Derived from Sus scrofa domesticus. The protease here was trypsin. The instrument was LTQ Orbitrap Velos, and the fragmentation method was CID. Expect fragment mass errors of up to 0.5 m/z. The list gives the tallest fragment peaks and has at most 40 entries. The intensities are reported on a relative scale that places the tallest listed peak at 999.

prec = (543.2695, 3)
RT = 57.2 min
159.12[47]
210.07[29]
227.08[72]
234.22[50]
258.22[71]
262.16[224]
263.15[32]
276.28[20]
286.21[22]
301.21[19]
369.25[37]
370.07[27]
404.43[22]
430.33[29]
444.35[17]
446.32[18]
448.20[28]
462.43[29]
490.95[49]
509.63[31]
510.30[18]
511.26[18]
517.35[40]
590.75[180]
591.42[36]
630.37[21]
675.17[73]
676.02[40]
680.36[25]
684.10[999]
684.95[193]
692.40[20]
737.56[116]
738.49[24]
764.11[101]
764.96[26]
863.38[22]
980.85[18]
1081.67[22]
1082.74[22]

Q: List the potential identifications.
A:
1) TC[Carbamidomethyl]WVTGWGYLKEK (prob. 99%)

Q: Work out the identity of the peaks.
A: [(159.12, "imm. W"), (234.22, "a2"), (258.22, "y2-H2O"), (262.16, "b2"), (276.28, "y2"), (369.25, "y6²⁺"), (404.43, "y3"), (448.20, "b3"), (462.43, "y7²⁺"), (490.95, "y8²⁺"), (517.35, "y4"), (590.75, "y10²⁺"), (630.37, "b5-H2O"), (680.36, "y5"), (684.10, "y11²⁺"), (737.56, "y6"), (738.49, "y6 M+1"), (764.11, "y12²⁺"), (1081.67, "y9")]

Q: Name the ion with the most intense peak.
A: m/z 684.10 is identified as y11²⁺, representing the last 11 residues (WVTGWGYLKEK), charge 2+.

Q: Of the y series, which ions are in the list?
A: y2, y3, y4, y5, y6, y7, y8, y9, y10, y11 and y12.

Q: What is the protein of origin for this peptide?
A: Acrosin (ACR, P08001), residues 174 to 186; the same sequence is also encoded elsewhere (other genes: 9).

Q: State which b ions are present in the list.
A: b2 and b3.